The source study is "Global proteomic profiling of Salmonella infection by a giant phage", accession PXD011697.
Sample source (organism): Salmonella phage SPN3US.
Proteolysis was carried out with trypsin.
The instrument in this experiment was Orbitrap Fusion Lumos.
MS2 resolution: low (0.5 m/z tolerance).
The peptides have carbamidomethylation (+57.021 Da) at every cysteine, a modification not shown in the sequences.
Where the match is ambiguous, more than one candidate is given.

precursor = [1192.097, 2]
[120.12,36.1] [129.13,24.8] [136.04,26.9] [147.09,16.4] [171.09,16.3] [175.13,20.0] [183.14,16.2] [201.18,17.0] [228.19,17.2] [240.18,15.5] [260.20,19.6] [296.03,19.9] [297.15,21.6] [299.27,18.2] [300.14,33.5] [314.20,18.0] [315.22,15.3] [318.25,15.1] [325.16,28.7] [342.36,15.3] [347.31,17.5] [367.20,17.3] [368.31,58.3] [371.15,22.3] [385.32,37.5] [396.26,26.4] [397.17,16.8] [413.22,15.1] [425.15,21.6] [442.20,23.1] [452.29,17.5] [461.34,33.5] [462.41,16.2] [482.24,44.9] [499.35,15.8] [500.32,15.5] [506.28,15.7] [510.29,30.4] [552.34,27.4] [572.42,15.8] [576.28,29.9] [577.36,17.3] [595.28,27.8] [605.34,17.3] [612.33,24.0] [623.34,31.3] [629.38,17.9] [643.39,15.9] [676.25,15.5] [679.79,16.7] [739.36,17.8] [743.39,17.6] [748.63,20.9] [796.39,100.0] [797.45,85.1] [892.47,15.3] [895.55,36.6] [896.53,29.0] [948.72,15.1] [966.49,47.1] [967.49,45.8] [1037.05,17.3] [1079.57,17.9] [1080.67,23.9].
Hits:
1. AGNGLGGLSTM[+15.9949]LSEIAVGYDNSLK, 99%
Molecular formula: C101H167N27O37S | Calculated mass: 2382.1737 Da | Bonds covered: 12 of 23 | Stretches of unproven order: A1-G4, G6-E14
Labelled peaks: 129.13 (b2 or y1-H2O), 136.04 (immonium Y), 147.09 (y1), 260.20 (y2), 300.14 (b4), 347.31 (y3), 396.26 (b5-NH3), 413.22 (b5), 442.20 (a6), 452.29 (b6-H2O), 461.34 (y4), 499.35 (a7), 510.29 (b7-NH3), 576.28 (y5), 612.33 (a8), 623.34 (b8-NH3), 739.36 (y6), 796.39 (y7), 895.55 (y8), 966.49 (y9), 1079.57 (y10)